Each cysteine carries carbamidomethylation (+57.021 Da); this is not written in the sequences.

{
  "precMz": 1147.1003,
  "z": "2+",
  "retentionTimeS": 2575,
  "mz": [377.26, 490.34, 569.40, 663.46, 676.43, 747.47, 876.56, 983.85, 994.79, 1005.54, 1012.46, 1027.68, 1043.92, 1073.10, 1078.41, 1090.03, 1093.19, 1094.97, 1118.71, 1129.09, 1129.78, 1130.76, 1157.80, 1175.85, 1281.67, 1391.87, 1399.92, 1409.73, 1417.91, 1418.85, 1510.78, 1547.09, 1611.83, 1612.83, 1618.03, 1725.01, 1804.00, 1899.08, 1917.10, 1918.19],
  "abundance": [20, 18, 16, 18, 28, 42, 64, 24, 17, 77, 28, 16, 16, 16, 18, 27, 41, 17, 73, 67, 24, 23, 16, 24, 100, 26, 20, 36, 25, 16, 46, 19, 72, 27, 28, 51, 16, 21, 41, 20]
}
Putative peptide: LGIATLLTTQYLEEADALSDR (confident)
Modified residues: none; Elemental formula: C100H165N25O36; Calculated mass: 2292.1849 Da; Precursor mass error: +0.5 ppm; Matched intensity: 72%; Source protein: Doxorubicin resistance ATP-binding protein DrrA (drrA, P9WQL9); Neutral mass: 2292.186 Da; Order not fixed by the main ion series: L1-L6, D16-A17, S19-R21
Fragment assignments: 377.26: y3; 490.34: y4; 569.40: b6; 676.43: y6; 747.47: y7; 876.56: y8; 994.79: b10-18; 1005.54: y9; 1118.71: y10; 1157.80: b11-18; 1175.85: b11; 1281.67: y11; 1399.92: b13-18; 1409.73: y12; 1417.91: b13; 1418.85: b13 iso1; 1510.78: y13; 1547.09: b14; 1611.83: y14; 1612.83: y14 iso1; 1618.03: b15; 1725.01: y15; 1804.00: b17; 1899.08: b18-18; 1917.10: b18; 1918.19: b18 iso1

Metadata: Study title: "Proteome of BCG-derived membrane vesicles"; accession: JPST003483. Species sampled: Mycobacterium tuberculosis variant bovis BCG. Recorded for this sample: strain: BCG; material: membrane vesicles; extract: SDS-PAGE in-gel tryptic digest. The proteins had been digested by trypsin. MS used: LTQ Orbitrap Velos Pro. MS2 resolution: low (0.5 m/z tolerance).